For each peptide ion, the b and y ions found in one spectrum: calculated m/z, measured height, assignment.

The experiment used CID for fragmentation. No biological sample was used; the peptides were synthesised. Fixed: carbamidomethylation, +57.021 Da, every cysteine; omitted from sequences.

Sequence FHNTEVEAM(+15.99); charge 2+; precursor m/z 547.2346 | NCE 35
	166.053   257 = y1
	237.090   458 = y2
	250.616   1 = b4 2+
	285.135   53 = b2
	315.138   1 = b5 2+
	364.672   3 = b6 2+
	366.133   298 = y3
	399.178   27 = b3
	429.193   39 = b7 2+
	465.201   461 = y4
	473.700   6 = y8 2+
	500.225   38 = b4
	594.244   28 = y5
	629.268   349 = b5
	695.292   17 = y6
	728.336   1000 = b6
	809.335   31 = y7
	857.379   840 = b7
	928.416   805 = b8
	946.393   2 = y8

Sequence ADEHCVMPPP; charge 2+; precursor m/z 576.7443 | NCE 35
	187.071   1 = b2
	213.123   134 = y2
	307.105   1 = b5 2+
	310.176   611 = y3
	316.114   1 = b3
	419.191   3 = y7 2+
	422.160   1 = b7 2+
	441.217   54 = y4
	453.173   4 = b4
	470.686   56 = b8 2+
	483.712   4 = y8 2+
	519.213   210 = b9 2+
	540.285   7 = y5
	541.226   11 = y9 2+
	613.203   3 = b5
	700.316   4 = y6
	712.272   70 = b6
	837.375   3 = y7
	843.312   1000 = b7
	940.365   127 = b8
	966.417   1 = y8
	1037.418   1 = b9

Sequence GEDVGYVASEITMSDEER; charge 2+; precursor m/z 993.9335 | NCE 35
	302.098   18 = b3
	304.162   21 = y2
	401.167   33 = b4
	433.204   58 = y3
	458.188   21 = b5
	548.231   117 = y4
	598.759   1 = y10 2+
	621.251   106 = b6
	635.263   571 = y5
	720.320   251 = b7
	765.343   4 = y13 2+
	766.304   364 = y6
	791.357   228 = b8
	793.854   16 = y14 2+
	843.388   48 = y15 2+
	867.351   739 = y7
	878.389   95 = b9
	900.901   36 = y16 2+
	965.423   7 = y17 2+
	980.435   395 = y8
	1007.432   85 = b10
	1109.478   252 = y9
	1120.516   343 = b11
	1196.510   724 = y10
	1221.563   181 = b12
	1267.547   1000 = y11
	1352.604   274 = b13
	1366.615   523 = y12
	1439.636   88 = b14
	1529.679   86 = y13
	1554.663   42 = b15
	1586.700   232 = y14
	1683.705   23 = b16
	1685.769   5 = y15
	1800.796   1 = y16
	1812.748   35 = b17

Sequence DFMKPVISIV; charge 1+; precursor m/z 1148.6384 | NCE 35
	394.143   40 = b3
	431.286   15 = y4
	522.238   36 = b4
	530.355   7 = y5
	619.291   24 = b5
	627.408   369 = y6
	718.359   184 = b6
	755.503   142 = y7
	831.443   599 = b7
	886.543   59 = y8
	918.475   274 = b8
	1031.559   1000 = b9
	1033.611   248 = y9

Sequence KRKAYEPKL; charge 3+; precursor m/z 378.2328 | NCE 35
	132.102   389 = y1
	143.105   2 = b2 2+
	179.128   4 = y3 2+
	207.153   27 = b3 2+
	242.671   17 = b4 2+
	260.197   9 = y2
	285.203   38 = b2
	324.203   129 = b5 2+
	325.181   122 = y5 2+
	357.250   956 = y3
	360.700   472 = y6 2+
	388.724   824 = b6 2+
	413.298   37 = b3
	484.335   81 = b4
	486.292   46 = y4
	501.298   1000 = b8 2+
	502.798   503 = y8 2+
	647.399   19 = b5
	649.356   17 = y5
	720.393   16 = y6
	776.441   153 = b6
	848.488   3 = y7
	873.494   3 = b7

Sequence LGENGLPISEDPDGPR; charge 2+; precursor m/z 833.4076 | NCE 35
	300.155   5 = b3
	329.193   66 = y3
	414.198   14 = b4
	444.220   1 = y4
	471.220   12 = b5
	493.233   5 = y9 2+
	541.273   159 = y5
	584.304   94 = b6
	598.301   5 = y11 2+
	626.812   2 = y12 2+
	656.300   57 = y6
	681.357   5 = b7
	683.833   12 = y13 2+
	748.355   13 = y14 2+
	776.866   23 = y15 2+
	785.342   24 = y7
	794.441   46 = b8
	872.374   142 = y8
	881.473   7 = b9
	985.458   15 = y9
	1010.515   27 = b10
	1082.511   1000 = y10
	1125.542   121 = b11
	1195.595   20 = y11
	1252.617   32 = y12
	1337.622   42 = b13
	1366.660   6 = y13
	1394.643   3 = b14
	1491.696   2 = b15

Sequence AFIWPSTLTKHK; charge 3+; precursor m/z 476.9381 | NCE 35
	147.113   1 = y1
	219.113   160 = b2
	257.161   1 = y4 2+
	284.172   5 = y2
	332.197   51 = b3
	364.227   2 = y6 2+
	412.267   2 = y3
	456.269   73 = y8 2+
	513.314   2 = y4
	518.276   17 = b4
	549.309   247 = y9 2+
	573.321   2 = b10 2+
	605.851   1000 = y10 2+
	615.329   1 = b5
	626.398   1 = y5
	641.851   4 = b11 2+
	679.385   22 = y11 2+
	702.361   1 = b6
	727.446   1 = y6
	803.409   1 = b7
	814.478   2 = y7
	911.531   9 = y8
	916.493   1 = b8
	1017.540   1 = b9

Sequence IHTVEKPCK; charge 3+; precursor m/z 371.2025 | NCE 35
	126.079   1 = b2 2+
	147.113   49 = y1
	176.603   6 = b3 2+
	202.602   44 = y3 2+
	226.137   5 = b4 2+
	251.150   358 = b2
	266.649   84 = y4 2+
	307.143   36 = y2
	331.171   26 = y5 2+
	352.198   68 = b3
	380.705   42 = y6 2+
	403.232   16 = b7 2+
	404.196   408 = y3
	431.229   1000 = y7 2+
	451.266   49 = b4
	483.247   96 = b8 2+
	499.758   832 = y8 2+
	532.291   36 = y4
	580.309   113 = b5
	661.334   92 = y5
	708.404   5 = b6
	760.402   10 = y6
	861.450   6 = y7

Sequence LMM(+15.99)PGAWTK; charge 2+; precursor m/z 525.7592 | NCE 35
	245.132   126 = b2
	248.160   79 = y2
	253.142   6 = y4 2+
	330.179   15 = y6 2+
	392.167   378 = b3
	403.697   346 = y7 2+
	434.240   93 = y3
	469.217   261 = y8 2+
	489.220   61 = b4
	505.277   62 = y4
	546.241   10 = b5
	562.298   30 = y5
	617.279   55 = b6
	659.351   1000 = y6
	803.358   214 = b7
	806.387   386 = y7
	904.406   69 = b8
	937.427   48 = y8

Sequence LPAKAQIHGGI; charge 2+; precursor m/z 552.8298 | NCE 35
	189.123   1 = y2
	211.144   51 = b2
	241.160   1 = b5 2+
	246.145   12 = y3
	248.648   1 = y5 2+
	282.181   31 = b3
	305.190   1 = b6 2+
	312.677   1 = y6 2+
	348.195   1 = y7 2+
	383.204   138 = y4
	410.276   64 = b4
	412.243   44 = y8 2+
	430.261   328 = b8 2+
	447.761   68 = y9 2+
	458.772   131 = b9 2+
	481.313   24 = b5
	487.283   197 = b10 2+
	496.288   1000 = y5
	609.372   61 = b6
	624.346   35 = y6
	695.383   178 = y7
	722.456   127 = b7
	823.478   78 = y8
	859.515   50 = b8
	894.516   130 = y9
	916.536   1 = b9
	973.558   3 = b10
	991.568   25 = y10

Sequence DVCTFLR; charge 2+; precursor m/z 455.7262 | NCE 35
	175.119   45 = y1
	215.103   271 = b2
	268.663   1 = y4 2+
	288.203   56 = y2
	348.679   543 = y5 2+
	375.133   178 = b3
	398.213   9 = y6 2+
	435.271   96 = y3
	476.181   27 = b4
	536.319   332 = y4
	623.249   17 = b5
	696.350   1000 = y5
	736.333   57 = b6